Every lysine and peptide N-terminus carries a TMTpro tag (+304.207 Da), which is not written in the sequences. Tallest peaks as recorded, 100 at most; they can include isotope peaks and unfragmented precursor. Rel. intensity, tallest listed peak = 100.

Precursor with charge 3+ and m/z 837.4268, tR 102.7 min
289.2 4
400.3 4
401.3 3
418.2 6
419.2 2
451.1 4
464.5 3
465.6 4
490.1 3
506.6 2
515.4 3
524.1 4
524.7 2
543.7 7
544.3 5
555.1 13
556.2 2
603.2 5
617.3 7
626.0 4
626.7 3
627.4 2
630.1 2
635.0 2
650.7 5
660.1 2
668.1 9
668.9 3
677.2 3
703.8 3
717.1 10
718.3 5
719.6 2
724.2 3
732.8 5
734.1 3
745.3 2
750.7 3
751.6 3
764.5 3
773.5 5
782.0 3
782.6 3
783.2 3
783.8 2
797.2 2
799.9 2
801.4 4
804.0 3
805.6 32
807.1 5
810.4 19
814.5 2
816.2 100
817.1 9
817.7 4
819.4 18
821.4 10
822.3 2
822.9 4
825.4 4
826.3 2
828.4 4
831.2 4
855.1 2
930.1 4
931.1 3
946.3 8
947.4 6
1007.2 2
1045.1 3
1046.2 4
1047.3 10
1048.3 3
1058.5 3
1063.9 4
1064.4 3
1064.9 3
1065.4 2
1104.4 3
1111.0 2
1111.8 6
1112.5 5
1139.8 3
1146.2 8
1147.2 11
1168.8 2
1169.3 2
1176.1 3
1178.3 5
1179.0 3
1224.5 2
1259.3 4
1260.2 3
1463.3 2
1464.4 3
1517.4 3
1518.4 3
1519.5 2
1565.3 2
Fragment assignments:
mz,ion
555.1,y4
668.1,y5
1146.2,y9
1259.3,y10
630.1,y10++
490.1,b2
603.2,b3
717.1,b4
946.3,b6
1104.4,b8
1047.3,b7 or b16++
556.2,y4 M+1
668.9,y5 M+1
947.4,b6 M+1
1260.2,y10 M+1
Call: ANINTQTGM[+15.9949]ITDVYLHENR (confidence 0.99)
Modified residues: oxidation on M9 | Molecular formula: C100[13C]7H173N29[15N]2O36S | Calculated monoisotopic mass: 2509.2556 Da | Error: +1.2 ppm | Intensity explained: 16% | Precursor neutral mass: 2509.259 Da | Residues whose order the peaks leave open: A1-N2, T5-Q6, T7-G8, T11-Y14, H16-R19

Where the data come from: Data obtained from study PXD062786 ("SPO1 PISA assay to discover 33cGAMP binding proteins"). The sample was prepared from Bacillus phage SPO1. Protein cleavage by trypsin. Instrument: Orbitrap Eclipse; fragmentation: CID. Low-resolution MS/MS; allow 0.5 m/z on fragment masses.